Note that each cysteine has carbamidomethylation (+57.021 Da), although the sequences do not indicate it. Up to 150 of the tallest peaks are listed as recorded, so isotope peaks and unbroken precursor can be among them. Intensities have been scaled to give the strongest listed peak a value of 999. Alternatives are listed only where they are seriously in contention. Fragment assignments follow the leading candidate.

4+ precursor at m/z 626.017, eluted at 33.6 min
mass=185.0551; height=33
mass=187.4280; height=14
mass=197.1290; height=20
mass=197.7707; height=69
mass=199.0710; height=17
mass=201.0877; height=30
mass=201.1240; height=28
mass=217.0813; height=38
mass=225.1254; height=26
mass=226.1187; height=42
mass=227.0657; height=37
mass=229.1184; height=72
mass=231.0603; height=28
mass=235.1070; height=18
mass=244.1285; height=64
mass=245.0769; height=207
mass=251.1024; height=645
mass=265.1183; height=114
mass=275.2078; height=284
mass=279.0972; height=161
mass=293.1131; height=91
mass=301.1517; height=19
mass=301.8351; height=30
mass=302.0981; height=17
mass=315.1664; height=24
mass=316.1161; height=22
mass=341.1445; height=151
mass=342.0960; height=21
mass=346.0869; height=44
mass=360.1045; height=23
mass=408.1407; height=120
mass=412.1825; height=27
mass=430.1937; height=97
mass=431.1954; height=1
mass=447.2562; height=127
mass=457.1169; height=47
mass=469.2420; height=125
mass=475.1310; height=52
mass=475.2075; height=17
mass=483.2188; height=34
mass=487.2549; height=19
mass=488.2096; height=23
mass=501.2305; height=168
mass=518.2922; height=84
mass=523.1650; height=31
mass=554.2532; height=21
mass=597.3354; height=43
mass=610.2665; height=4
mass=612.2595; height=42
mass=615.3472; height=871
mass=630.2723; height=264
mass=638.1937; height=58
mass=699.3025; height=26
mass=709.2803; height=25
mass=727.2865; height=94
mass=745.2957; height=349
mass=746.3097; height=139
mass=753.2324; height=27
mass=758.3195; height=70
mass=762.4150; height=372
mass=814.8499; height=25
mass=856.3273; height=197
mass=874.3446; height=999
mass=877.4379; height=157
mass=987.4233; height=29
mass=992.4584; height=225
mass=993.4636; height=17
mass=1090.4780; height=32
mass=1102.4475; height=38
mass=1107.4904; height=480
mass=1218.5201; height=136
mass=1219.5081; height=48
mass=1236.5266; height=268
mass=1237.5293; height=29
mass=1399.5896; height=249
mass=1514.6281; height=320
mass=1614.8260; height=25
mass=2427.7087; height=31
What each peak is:
ion	m/z
internal-EA	201.0877
internal-ID-CO	201.1240
internal-ED-CO	217.0813
b_2-H2O	226.1187
internal-ED-H2O	227.0657
internal-ID	229.1184
internal-DD	231.0603
b_2	244.1285
internal-ED	245.0769
internal-DY-CO	251.1024
internal-YE-CO	265.1183
y_2	275.2078
internal-DY	279.0972
internal-YE	293.1131
b_3	301.1517
internal-DGE	302.0981
internal-AED	316.1161
internal-PAGD	341.1445
internal-DDD	346.0869
internal-EDD	360.1045
internal-DYE	408.1407
b_4-H2O	412.1825
b_4	430.1937
internal-DFPA	431.1954
y_4	447.2562
internal-PAGDK	469.2420
internal-EDDD	475.1310
b_5-H2O	483.2188
b_5	501.2305
y_5	518.2922
internal-DYED	523.1650
y_10++	554.2532
y_6-H2O	597.3354
y_11-NH3++	610.2665
b_6-H2O	612.2595
y_6	615.3472
b_6	630.2723
b_7-H2O	727.2865
b_7	745.2957
y_7	762.4150
b_8-H2O	856.3273
b_8	874.3446
y_8	877.4379
b_9	987.4233
y_9	992.4584
y_9 iso1	993.4636
y_10-NH3	1090.4780
b_10	1102.4475
y_10	1107.4904
y_11-H2O	1218.5201
y_11-NH3	1219.5081
y_11	1236.5266
y_11 iso1	1237.5293
y_12	1399.5896
y_13	1514.6281
Leading candidate: KDGEAEDEIDYEDDDFPAGDKK 99%
Modified residues: none
Elemental formula: C105H153N25O46
Theoretical neutral mass: 2500.0402 Da
Cleavages seen: 18 of 21
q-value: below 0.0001
Organism: Sordaria macrospora
Precursor neutral mass: 2500.039 Da

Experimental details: The sample originates from Sordaria macrospora. Recorded for this sample: strain: R19027 (wild type); genotype: wild type; genome: PRJNA391581; material: mycelium; time: 7 days; medium: BMM liquid medium; method: trypsin digestion, pH 8. Enzyme: trypsin.